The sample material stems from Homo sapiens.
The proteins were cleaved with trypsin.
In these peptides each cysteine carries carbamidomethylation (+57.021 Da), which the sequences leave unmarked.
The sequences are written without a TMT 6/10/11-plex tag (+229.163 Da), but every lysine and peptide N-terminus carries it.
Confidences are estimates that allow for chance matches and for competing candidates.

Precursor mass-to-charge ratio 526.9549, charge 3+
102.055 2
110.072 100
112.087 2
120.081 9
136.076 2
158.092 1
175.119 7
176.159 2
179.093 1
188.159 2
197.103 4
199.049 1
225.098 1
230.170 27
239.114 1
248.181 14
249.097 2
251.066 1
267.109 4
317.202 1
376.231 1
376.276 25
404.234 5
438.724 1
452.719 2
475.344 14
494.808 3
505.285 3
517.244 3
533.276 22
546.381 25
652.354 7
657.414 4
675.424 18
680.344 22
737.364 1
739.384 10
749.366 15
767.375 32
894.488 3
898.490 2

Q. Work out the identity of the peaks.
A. 102.055 (Imm-E) | 110.072 (Imm-H) | 120.081 (Imm-F) | 197.103 (int. SH-CO) | 225.098 (int. SH) | 230.170 (intact tag) | 239.114 (int. HE-CO) | 249.097 (int. HE-H2O) | 267.109 (int. HE) | 317.202 (b1) | 376.276 (y1) | 404.234 (b2) | 452.719 (b6++) | 475.344 (y2) | 505.285 (a3) | 517.244 (b7++) | 533.276 (b3) | 546.381 (y3) | 652.354 (a4) | 657.414 (y4-H2O) | 675.424 (y4) | 680.344 (b4) | 739.384 (a5) | 749.366 (b5-H2O) | 767.375 (b5)

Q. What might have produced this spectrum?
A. {"SSEFSHEAVK": "99%"}

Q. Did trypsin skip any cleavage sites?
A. Missed cleavages: none.

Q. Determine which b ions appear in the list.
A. b1, b2, b3, b4, b5, b6 and b7.

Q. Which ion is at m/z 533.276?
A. It is b3 at m/z 533.276: the first 3 residues (SSE), charge 1+.